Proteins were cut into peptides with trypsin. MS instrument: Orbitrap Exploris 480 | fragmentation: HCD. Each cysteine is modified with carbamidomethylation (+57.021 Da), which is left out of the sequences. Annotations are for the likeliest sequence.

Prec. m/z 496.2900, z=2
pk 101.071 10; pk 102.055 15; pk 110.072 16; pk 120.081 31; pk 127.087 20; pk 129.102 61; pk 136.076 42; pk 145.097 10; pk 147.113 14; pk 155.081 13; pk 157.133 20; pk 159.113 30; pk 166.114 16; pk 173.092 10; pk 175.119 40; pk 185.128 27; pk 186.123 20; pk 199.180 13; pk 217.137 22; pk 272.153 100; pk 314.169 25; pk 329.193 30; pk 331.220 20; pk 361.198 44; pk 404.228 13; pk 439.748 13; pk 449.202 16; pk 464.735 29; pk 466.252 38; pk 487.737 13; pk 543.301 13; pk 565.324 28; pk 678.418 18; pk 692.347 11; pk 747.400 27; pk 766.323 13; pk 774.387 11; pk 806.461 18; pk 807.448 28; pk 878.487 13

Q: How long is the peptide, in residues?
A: Residues: 9.

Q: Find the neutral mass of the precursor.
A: A neutral mass of 990.565 Da follows from (m/z − 1.00728) × 2.

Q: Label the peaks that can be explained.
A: 175.119 y1 +R; 329.193 y3 +PG; 466.252 y4 +H; 565.324 y5 +V; 807.448 y7 +EL; 404.228 y7(2+); 878.487 y8 +A; 439.748 y8(2+); 185.128 b2 +LA; 314.169 b3 +E; 157.133 a2; 102.055 E immonium; 110.072 H immonium

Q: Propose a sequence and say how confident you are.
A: LAELVHPGR
Reliability: high

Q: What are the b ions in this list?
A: b2 and b3.

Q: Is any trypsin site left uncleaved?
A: The peptide contains none.

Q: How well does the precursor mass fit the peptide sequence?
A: m/z (calc) = 496.2878; error = +4.4 ppm.